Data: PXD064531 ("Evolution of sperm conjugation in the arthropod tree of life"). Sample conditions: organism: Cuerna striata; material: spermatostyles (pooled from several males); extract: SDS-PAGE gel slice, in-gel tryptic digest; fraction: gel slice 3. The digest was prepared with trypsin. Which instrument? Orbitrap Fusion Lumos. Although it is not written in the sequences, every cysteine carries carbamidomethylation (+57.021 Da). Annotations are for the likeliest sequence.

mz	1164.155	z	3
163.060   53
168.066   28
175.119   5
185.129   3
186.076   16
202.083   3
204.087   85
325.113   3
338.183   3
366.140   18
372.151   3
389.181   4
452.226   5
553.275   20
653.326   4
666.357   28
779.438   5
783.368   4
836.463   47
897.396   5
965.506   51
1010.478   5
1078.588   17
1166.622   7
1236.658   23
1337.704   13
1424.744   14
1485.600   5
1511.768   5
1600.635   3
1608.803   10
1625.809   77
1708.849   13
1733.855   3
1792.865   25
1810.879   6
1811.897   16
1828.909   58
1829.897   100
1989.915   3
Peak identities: {"175.119": "y1", "338.183": "y2", "452.226": "y3", "553.275": "y4", "666.357": "y5", "779.438": "y6", "836.463": "y7", "965.506": "y8", "1078.588": "y9", "1236.658": "y11", "1337.704": "y12", "1424.744": "y13", "1511.768": "y14", "202.083": "b2", "372.151": "b4-H2O", "168.066": "ox HexNAc-2H2O", "186.076": "ox HexNAc-H2O", "204.087": "ox HexNAc", "366.140": "ox HexHexNAc", "1625.809": "Y0", "1828.909": "Y1", "1829.897": "Y1+i"}
Candidate: N[+1864.6342]SSTASIEGILTNYR
Certainty: highly likely, 90%
PTMs: an N-glycan of composition HexNAc2Hex9 on N1 | Matched intensity: 79% | From protein: Uncharacterized protein (g.25370, A0A1B6FE22)